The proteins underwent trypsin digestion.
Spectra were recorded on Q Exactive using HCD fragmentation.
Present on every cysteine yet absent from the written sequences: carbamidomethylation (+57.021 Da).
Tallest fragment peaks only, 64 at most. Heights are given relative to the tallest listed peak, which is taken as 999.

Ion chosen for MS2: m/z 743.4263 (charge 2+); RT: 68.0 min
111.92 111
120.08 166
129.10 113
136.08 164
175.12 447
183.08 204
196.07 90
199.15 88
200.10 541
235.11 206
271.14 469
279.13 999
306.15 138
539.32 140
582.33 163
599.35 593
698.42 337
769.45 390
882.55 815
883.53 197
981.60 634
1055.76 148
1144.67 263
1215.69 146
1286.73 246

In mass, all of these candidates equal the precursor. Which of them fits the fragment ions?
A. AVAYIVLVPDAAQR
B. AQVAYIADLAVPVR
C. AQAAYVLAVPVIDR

Option C: AQAAYVLAVPVIDR.

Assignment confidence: 0.99
Peaks accounted for: immonium Y = 136.08; y1 = 175.12; b2-NH3 = 183.08; b2 = 200.10; int. AY = 235.11; b3 = 271.14; int. AAY = 306.15; y5-NH3 = 582.33; y5 = 599.35; y6 = 698.42; y7 = 769.45; y8 = 882.55; y9 = 981.60; y10 = 1144.67; y12 = 1286.73